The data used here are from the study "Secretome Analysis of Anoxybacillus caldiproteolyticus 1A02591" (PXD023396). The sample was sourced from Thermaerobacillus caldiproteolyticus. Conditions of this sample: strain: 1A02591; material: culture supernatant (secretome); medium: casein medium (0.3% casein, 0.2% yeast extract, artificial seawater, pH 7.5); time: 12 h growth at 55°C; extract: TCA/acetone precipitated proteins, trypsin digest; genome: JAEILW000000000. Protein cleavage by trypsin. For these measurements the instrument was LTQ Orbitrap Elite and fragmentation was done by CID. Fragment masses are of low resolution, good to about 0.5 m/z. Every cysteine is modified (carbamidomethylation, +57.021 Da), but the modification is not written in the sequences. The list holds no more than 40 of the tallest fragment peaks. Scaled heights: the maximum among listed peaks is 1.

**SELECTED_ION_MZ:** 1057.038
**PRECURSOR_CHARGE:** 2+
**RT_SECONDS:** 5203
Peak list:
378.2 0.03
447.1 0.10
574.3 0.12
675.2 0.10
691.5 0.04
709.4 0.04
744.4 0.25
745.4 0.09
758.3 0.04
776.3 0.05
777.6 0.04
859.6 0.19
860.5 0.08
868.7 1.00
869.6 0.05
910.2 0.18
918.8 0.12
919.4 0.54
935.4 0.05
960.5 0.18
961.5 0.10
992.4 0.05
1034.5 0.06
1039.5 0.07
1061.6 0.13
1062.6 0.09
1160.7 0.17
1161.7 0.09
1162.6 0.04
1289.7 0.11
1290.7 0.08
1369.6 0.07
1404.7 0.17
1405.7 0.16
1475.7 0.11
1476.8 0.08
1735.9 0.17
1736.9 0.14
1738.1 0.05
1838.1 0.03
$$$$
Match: YITPYADEVTTDGLGSLVAK (prob. 99%)
Modified residues: none | Molecular formula: C95H149N21O33 | Monoisotopic mass: 2112.0627 Da | Backbone bonds with an ion: 10 of 19 | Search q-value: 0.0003 | Protein: Endoglucanase (HNR31_000514, A0A7V9Z474) | Residues: 34-53 | Taxon: Thermaerobacillus caldiproteolyticus | Measured neutral mass: 2112.061 Da | Order taken from the database: Y1-I2, P4-Y5, T11-D12, G13-L14, G15-K20
Marked peaks:
868.7: y17(2+)
919.4: y18(2+)
744.4: y8
859.6: y9 or y17-H2O(2+)
910.2: y18-H2O(2+)
960.5: y10
1735.9: y17
1404.7: y14
1160.7: y12
1405.7: y14 iso1
1736.9: y17 iso1
1061.6: y11
574.3: y6
1289.7: y13
1475.7: y15
447.1: a4
961.5: y10 iso1
1161.7: y12 iso1
745.4: y8 iso1
1062.6: y11 iso1
1476.8: y15 iso1
1290.7: y13 iso1
1369.6: b12
1034.5: b9-H2O
935.4: b8-H2O
691.5: b6-H2O
709.4: b6
378.2: b3